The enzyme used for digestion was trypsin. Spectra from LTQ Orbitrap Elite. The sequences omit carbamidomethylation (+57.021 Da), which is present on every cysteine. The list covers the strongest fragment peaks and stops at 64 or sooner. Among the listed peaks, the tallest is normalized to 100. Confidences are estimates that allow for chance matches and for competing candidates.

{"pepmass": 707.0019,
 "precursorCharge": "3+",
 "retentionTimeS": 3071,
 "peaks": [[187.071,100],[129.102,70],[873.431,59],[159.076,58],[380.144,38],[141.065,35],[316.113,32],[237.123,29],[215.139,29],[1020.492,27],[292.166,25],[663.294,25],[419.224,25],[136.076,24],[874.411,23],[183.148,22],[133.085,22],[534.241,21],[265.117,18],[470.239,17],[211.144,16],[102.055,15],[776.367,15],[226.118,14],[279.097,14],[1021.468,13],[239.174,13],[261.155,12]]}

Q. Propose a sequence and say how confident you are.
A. GEELTYDYKFPIEDASNK
Reliability: 99%

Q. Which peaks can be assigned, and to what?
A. 261.155 is y2 +NK, 419.224 is y4 +AS, 663.294 is y6 +ED, 873.431 is y8 +PI, 1020.492 is y9 +F, 187.071 is b2 +GE, 316.113 is b3 +E, 129.102 is y1-H2O, 159.076 is a2, 183.148 is int. PI-CO, 211.144 is int. PI, 215.139 is int. LT, 237.123 is int. TY-CO, 265.117 is int. TY, 279.097 is int. YD, 292.166 is int. YK, 380.144 is int. TYD, 102.055 is imm(E), 136.076 is imm(Y)

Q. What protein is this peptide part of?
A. Histone-lysine N-methyltransferase 2A (KMT2A, Q03164), residues 3937 to 3954 (shared; other genes: 1).

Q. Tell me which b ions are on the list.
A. b2 and b3.

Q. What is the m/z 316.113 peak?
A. m/z 316.113, ion b3, the first 3 residues (GEE), charge 1+.

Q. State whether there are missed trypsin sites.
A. 1, after K9.